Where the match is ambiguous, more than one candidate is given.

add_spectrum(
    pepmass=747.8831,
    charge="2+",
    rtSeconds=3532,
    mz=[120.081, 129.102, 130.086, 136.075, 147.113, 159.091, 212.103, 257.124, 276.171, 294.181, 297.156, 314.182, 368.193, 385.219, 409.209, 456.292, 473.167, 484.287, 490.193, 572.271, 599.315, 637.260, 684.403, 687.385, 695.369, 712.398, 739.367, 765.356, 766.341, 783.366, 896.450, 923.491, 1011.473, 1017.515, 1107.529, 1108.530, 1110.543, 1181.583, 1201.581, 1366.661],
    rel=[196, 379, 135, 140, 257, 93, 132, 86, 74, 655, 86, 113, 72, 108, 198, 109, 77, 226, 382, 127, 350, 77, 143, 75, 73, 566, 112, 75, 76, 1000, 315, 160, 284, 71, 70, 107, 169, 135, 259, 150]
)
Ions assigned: 147.113 y1 +K, 294.181 y2 +F, 409.209 y3 +D, 572.271 y4 +Y, 783.366 y6 +PN, 896.450 y7 +I, 1011.473 y8 +D, 1110.543 y9 +V, 1181.583 y10 +A, 1366.661 y12 +GQ, 314.182 b3 +KGQ, 385.219 b4 +A, 484.287 b5 +V, 599.315 b6 +D, 712.398 b7 +I, 923.491 b9 +PN, 1201.581 b11 +YD, 129.102 y1-H2O, 130.086 y1-NH3, 276.171 y2-H2O, 765.356 y6-H2O, 766.341 y6-NH3, 297.156 b3-NH3, 368.193 b4-NH3, 695.369 b7-NH3, 456.292 a5, 684.403 a7, 739.367 parent-NH3²⁺, 212.103 internal-PN, 257.124 internal-GQA, 490.193 internal-PNYD, 637.260 internal-PNYDF, 120.081 immonium F, 136.075 immonium Y
Ranked matches:
1. KGQAVDIPNYDFK | 0.99
Modifications: none
Elemental formula: C68H103N17O21
Matched intensity: 94%
Bond coverage: 10 of 12
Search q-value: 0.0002
Residues whose order the peaks leave open: G2-Q3, P8-N9

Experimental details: The material is from Arabidopsis thaliana. Sample details: genotype: DCS3 overexpression (HA tag); treatment: immunoprecipitation bait DCS3 (HA tag). Digest: trypsin. Mass spectrometer Orbitrap Fusion, fragmentation HCD.